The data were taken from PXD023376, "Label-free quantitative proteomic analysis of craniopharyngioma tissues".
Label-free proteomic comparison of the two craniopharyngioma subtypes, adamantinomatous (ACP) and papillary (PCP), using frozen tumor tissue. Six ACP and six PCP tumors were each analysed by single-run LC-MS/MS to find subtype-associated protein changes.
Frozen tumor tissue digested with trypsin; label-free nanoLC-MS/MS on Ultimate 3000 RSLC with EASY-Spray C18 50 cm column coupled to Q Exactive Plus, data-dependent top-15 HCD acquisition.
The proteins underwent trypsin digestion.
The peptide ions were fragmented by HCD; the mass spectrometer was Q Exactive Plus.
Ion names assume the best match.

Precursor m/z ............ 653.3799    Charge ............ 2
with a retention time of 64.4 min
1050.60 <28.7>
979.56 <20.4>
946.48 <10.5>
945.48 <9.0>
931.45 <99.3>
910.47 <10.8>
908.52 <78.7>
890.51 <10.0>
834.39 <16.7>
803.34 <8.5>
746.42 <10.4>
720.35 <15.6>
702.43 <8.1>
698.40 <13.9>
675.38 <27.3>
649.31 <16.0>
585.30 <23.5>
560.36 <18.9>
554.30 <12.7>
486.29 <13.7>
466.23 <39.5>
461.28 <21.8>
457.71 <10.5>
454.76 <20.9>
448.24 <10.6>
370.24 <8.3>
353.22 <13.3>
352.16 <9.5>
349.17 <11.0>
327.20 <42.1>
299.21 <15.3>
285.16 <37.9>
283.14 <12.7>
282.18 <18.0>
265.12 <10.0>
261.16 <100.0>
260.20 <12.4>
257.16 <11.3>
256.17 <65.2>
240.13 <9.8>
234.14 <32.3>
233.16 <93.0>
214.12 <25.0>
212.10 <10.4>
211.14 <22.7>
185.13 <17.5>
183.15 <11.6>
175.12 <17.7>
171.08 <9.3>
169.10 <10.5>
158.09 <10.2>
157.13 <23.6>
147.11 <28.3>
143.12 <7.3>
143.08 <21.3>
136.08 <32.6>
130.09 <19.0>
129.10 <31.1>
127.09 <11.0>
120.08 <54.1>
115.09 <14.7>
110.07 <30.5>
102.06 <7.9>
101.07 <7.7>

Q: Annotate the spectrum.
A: 147.11 (y1 +K) | 234.14 (y2 +S) | 349.17 (y3 +N[Deamidated]) | 448.24 (y4 +V) | 585.30 (y5 +H) | 908.52 (y8 +PIL) | 454.76 (y8^2) | 979.56 (y9 +A) | 1050.60 (y10 +A) | 143.08 (b2 +AA) | 256.17 (b3 +I) | 327.20 (b4 +A) | 129.10 (y1-H2O) | 130.09 (y1-NH3) | 890.51 (y8-H2O) | 115.09 (a2) | 299.21 (a4) | 240.13 (int AAP) | 282.18 (int API) | 352.16 (int HVN[Deamidated]) | 353.22 (int IAAP) | 461.28 (int PILH) | 560.36 (int PILHV) | 675.38 (int PILHVN[Deamidated]) | 110.07 (H immonium)

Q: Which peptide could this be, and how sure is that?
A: AAIAAPILHVN[Deamidated]SK
Estimated probability: 0.98
Also possible: none

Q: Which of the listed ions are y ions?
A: y1, y2, y3, y4, y5, y8, y9 and y10.

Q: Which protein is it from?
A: Glutathione hydrolase 5 proenzyme (GGT5, P36269), residues 515 to 527.